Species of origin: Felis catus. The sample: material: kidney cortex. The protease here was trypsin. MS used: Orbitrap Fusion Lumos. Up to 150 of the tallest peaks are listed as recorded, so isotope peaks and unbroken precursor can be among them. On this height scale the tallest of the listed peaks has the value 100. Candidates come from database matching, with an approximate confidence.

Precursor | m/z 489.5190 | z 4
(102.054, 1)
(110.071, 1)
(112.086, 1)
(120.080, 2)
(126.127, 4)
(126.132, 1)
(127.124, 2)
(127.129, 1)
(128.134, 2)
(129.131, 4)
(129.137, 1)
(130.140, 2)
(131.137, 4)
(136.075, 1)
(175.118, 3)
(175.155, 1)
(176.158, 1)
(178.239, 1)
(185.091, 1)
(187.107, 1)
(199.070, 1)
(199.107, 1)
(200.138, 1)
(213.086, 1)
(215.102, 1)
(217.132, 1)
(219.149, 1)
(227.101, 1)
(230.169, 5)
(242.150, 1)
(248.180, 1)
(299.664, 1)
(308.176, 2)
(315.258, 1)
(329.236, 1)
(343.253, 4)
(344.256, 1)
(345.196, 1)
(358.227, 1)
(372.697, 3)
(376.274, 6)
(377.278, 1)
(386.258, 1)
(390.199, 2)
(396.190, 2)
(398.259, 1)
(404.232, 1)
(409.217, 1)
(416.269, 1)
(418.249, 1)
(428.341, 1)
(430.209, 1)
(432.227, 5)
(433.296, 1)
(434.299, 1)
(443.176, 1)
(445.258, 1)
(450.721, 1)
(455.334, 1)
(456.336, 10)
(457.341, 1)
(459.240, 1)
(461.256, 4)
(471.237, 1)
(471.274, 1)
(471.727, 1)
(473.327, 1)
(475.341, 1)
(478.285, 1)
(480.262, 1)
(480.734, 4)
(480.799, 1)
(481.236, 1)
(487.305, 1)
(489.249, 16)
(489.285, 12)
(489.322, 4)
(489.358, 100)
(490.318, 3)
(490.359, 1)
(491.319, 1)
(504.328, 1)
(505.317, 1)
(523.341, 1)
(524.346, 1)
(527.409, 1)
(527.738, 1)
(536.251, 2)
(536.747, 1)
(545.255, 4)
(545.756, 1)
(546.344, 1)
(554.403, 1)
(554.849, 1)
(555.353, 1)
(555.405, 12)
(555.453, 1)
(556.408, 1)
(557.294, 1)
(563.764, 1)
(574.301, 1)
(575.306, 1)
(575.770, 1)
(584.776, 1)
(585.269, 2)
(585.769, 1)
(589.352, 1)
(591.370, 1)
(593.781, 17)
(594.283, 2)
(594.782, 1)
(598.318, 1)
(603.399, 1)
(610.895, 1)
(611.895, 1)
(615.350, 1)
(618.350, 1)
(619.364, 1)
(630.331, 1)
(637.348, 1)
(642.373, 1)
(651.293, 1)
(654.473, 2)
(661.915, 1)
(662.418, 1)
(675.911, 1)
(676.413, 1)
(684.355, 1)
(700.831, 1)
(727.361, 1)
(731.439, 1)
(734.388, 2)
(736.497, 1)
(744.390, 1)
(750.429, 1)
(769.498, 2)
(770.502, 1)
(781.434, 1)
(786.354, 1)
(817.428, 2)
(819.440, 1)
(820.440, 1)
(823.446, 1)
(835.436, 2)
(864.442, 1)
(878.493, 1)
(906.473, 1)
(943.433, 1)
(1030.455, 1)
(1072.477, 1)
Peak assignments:
102.054 → immonium E
110.071 → immonium H
112.086 → immonium R-NH3
120.080 → immonium F
126.127 → tag reporter
126.132 → tag reporter
127.124 → tag reporter
127.129 → tag reporter
128.134 → tag reporter
129.131 → tag reporter
129.137 → tag reporter
130.140 → tag reporter
131.137 → tag reporter
175.118 → y1
185.091 → int. DP-CO
187.107 → int. VD-CO
199.107 → int. PE-CO
213.086 → int. DP
215.102 → int. VD
227.101 → int. PE
230.169 → whole tag
299.664 → y4-NH3 2+
308.176 → y4 2+
315.258 → a1
343.253 → b1
344.256 → b1 M+1
372.697 → y5 2+
396.190 → y9 3+
428.341 → a2
430.209 → y6 2+
443.176 → int. DPET
456.336 → b2
457.341 → b2 M+1
461.256 → y3-NH3
471.727 → y7-H2O 2+
478.285 → y3
480.734 → y7 2+
481.236 → y7 2+ M+1
527.409 → a3
536.251 → y8-H2O 2+
536.747 → y8-H2O 2+ M+1
545.255 → y8 2+
545.756 → y8 2+ M+1
555.405 → b3
556.408 → b3 M+1
584.776 → y9-H2O 2+
585.269 → y9-NH3 2+
585.769 → y9-NH3 2+ M+1
593.781 → y9 2+
594.283 → y9 2+ M+1
594.782 → y9 2+ M+2
598.318 → y4-NH3
615.350 → y4
651.293 → y10 2+
654.473 → b4
700.831 → y11 2+
727.361 → y5-NH3
744.390 → y5
769.498 → b5
770.502 → b5 M+1
943.433 → y7-NH3
1072.477 → y8-NH3
Best match: [TMT6plex]-LLVVDPETDEHFRR (99%)
PTMs: a TMT 6/10/11-plex tag on the N-terminus; Monoisotopic mass: 1954.0475 Da; Mass error: -0.3 ppm; Share of listed intensity explained: 38%; Protein: NHERF family PDZ scaffold protein 2 (NHERF2, A0ABI7W9G7); Protein positions: 348-361; Protein's organism: Felis catus; Measured neutral mass: 1954.047 Da; Order not shown by the fragments: F12-R13